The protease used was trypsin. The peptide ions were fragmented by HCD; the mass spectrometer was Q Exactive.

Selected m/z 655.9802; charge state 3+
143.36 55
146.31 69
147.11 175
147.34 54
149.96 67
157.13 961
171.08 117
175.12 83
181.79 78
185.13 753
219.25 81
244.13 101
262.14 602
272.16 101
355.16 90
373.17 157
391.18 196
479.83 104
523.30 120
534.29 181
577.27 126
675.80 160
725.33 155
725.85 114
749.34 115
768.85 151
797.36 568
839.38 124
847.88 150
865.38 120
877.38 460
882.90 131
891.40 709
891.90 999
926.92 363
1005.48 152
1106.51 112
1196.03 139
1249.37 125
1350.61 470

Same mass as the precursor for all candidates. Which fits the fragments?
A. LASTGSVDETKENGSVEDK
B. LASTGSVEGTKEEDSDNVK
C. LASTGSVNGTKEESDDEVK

A, LASTGSVDETKENGSVEDK. The counts of b and y ions that match are 17 for A, 11 for B and 11 for C.

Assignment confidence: 0.99
Ion assignments:
y1: 147.11
y2: 262.14
y3: 391.18
y5: 577.27
y8: 877.38
y9: 1005.48
y10: 1106.51
y12: 1350.61
y12^2+: 675.80
y13^2+: 725.33
y14^2+: 768.85
y15^2+: 797.36
y16^2+: 847.88
y17^2+: 891.40
y18^2+: 926.92
b2: 185.13
b3: 272.16
y2-H2O: 244.13
y3-H2O: 373.17
y16-NH3^2+: 839.38
y17-NH3^2+: 882.90
a2: 157.13
y17^2+ iso1: 891.90